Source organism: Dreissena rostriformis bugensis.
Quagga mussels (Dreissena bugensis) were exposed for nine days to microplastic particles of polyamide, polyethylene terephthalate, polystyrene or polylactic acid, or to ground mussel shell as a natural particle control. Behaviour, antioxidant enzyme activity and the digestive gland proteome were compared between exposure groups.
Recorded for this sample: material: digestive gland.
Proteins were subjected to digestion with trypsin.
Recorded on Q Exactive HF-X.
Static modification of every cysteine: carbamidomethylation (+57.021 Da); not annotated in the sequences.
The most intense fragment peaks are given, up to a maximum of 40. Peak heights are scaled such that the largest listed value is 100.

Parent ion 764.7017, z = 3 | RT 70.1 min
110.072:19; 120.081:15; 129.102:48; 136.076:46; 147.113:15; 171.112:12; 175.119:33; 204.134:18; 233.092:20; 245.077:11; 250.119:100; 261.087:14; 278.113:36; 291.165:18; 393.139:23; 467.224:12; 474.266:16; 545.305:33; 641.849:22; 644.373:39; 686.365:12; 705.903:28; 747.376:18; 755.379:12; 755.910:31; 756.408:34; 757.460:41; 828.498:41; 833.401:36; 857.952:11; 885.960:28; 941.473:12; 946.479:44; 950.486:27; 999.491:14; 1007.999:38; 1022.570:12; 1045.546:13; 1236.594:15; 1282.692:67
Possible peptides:
* NYDEGTSDKPYGHALVAGIER (prob. 99%)
Modified residues: none
Formula: C99H150N28O35
Calculated mass: 2291.0818 Da
Mass error: +0.6 ppm
Share of listed intensity explained: 66%
Cleavages seen: 12 of 20
Protein match: 60S ribosomal protein L27 (DPMN_064641, A0A9D4CDY1)
Position in protein: 28-48
Measured neutral mass: 2291.083 Da
Residues whose order the peaks leave open: N1-Y2, G5-D8, P10-Y11, G12-H13, G18-E20
Assigned peaks:
- 175.119: y1
- 474.266: y4
- 545.305: y5
- 644.373: y6
- 757.460: y7
- 828.498: y8
- 1022.570: y10
- 1282.692: y12
- 641.849: y12 2+
- 705.903: y13 2+
- 885.960: y17 2+
- 950.486: y18 2+
- 1007.999: y19 2+
- 278.113: b2
- 393.139: b3
- 941.473: y18-H2O 2+
- 999.491: y19-NH3 2+
- 261.087: b2-NH3
- 250.119: a2
- 171.112: int. VA
- 245.077: int. DE
- 110.072: imm. H
- 136.076: imm. Y